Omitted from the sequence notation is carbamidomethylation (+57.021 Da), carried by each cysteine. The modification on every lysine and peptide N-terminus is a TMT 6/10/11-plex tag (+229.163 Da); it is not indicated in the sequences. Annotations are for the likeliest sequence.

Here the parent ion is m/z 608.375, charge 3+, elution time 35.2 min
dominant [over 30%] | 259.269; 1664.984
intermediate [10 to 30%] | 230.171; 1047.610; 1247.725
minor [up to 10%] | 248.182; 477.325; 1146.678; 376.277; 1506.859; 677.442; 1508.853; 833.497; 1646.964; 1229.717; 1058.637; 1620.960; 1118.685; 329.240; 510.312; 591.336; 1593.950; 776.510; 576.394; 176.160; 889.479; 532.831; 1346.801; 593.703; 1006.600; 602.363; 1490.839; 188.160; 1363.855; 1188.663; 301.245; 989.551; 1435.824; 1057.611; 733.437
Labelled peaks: y1 +K = 376.277; y2 +T = 477.325; y3 +V = 576.394; y4 +T = 677.442; y5 +V = 776.510; y7 +TE = 1006.600; y8 +K = 1363.855; b5 = 1047.610; b6 +V = 1146.678; b7 +T = 1247.725; b8 +V = 1346.801; b7-H2O = 1229.717; a6 = 1118.685; intact tag = 230.171
Peptide candidates:
1) TEKTEVTVTK, 0.99
Modifications: only the fixed ones
Elemental formula: C72[13C]12H146N15[15N]3O25
Calculated mass: 1822.1020 Da
Matched intensity: 31%
Bond coverage: 7 of 9
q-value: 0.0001
Protein: Uncharacterized protein YxkC (yxkC, P94356)
Location: 54-63
Taxon: Bacillus subtilis
Stretches of unproven order: T1-E2, T4-E5

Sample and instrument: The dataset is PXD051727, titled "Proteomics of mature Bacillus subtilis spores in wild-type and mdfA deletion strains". The sample under study is from Bacillus subtilis PY79. Proteolysis: trypsin. Run on Orbitrap Fusion.